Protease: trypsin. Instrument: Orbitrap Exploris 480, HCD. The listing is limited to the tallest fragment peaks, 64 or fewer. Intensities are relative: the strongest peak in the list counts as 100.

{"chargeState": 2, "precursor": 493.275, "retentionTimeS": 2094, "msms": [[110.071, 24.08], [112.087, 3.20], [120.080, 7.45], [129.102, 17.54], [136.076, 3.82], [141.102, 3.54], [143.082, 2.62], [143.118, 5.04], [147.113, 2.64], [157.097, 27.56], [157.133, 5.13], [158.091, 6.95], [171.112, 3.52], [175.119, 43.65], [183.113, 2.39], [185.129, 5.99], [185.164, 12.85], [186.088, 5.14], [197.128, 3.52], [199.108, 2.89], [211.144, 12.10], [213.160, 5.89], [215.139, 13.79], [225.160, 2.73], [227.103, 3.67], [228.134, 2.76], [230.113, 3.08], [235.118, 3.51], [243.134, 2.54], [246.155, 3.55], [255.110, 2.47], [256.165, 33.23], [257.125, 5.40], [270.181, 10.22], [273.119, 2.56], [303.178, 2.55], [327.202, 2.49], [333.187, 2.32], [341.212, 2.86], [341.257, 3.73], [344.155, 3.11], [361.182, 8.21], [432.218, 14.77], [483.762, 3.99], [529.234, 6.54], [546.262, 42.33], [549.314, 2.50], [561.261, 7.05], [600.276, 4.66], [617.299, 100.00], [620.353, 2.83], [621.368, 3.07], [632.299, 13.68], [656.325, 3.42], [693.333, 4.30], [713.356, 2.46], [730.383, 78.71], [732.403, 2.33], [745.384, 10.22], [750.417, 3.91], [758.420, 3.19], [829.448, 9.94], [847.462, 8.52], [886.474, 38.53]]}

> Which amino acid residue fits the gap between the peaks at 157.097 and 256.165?
The residue mass of valine (V) is 99.068, which matches the gap of 99.068.

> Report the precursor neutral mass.
Result 984.535 Da; calc: (m/z − 1.00728) × 2.

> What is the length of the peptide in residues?
Residues: 10.

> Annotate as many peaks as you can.
imm(R-NH3) 112.087; a2 129.102; internal AA 143.082; b2 157.097; internal LA-CO 157.133; y1-NH3 158.091; y1 175.119; internal LA 185.129; internal VL-CO 185.164; internal AN 186.088; internal VL 213.160; b3 256.165; internal ANA 257.125; internal GVL 270.181; y2-NH3 273.119; y3-NH3 344.155; y3 361.182; y4 432.218; y5-NH3 529.234; y5 546.262; y6-NH3 600.276; y6 617.299; y7-NH3 713.356; y7 730.383; y8 829.448; y9 886.474

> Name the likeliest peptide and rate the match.
1. VGVLANAADR	0.99

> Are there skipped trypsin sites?
Missed cleavages: none.

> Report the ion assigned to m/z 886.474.
The ion y9 accounts for m/z 886.474: the last 9 residues (GVLANAADR), charge 1+.

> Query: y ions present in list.
y1, y3, y4, y5, y6, y7, y8 and y9.